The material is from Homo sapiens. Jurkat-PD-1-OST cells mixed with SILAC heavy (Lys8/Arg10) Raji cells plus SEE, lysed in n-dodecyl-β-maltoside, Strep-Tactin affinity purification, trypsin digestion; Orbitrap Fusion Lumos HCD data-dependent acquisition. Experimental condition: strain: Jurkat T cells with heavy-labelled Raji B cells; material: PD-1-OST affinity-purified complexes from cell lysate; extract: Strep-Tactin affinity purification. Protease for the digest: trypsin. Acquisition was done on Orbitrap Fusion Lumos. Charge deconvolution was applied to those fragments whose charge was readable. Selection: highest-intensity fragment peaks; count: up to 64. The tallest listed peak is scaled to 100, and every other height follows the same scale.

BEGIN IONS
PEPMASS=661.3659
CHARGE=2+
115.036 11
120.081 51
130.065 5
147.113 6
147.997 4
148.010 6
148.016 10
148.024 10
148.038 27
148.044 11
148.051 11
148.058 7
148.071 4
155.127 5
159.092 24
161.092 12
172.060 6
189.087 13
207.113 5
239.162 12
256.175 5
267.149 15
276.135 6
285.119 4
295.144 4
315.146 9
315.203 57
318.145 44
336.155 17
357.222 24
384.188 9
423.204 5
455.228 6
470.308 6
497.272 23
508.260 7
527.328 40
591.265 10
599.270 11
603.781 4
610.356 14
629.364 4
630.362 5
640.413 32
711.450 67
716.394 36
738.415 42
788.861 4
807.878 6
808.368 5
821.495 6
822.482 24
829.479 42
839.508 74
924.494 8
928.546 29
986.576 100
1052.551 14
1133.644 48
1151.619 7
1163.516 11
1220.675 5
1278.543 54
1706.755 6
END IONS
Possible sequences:
1) TSFFQALGITTK(+8) (firm, 99%)
Mods: a heavy SILAC label on K12
Precursor mass error: +0.3 ppm
Explained intensity: 51%
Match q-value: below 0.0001
Order taken from the database: none
Assignments:
y1+: 155.127
y2+: 256.175
y3+: 357.222
y4+: 470.308
y5+: 527.328
y6+: 640.413
y7+: 711.450
y8+: 839.508
y9+: 986.576
y10+: 1133.644
y11+: 1220.675
b2+: 189.087
b3+: 336.155
y8-H2O+: 821.495
y8-NH3+: 822.482
b3-H2O+: 318.145
a2+: 161.092
internal-FF-CO: 267.149
internal-FQ: 276.135
internal-FF: 295.144
internal-FFQ: 423.204
imm(F): 120.081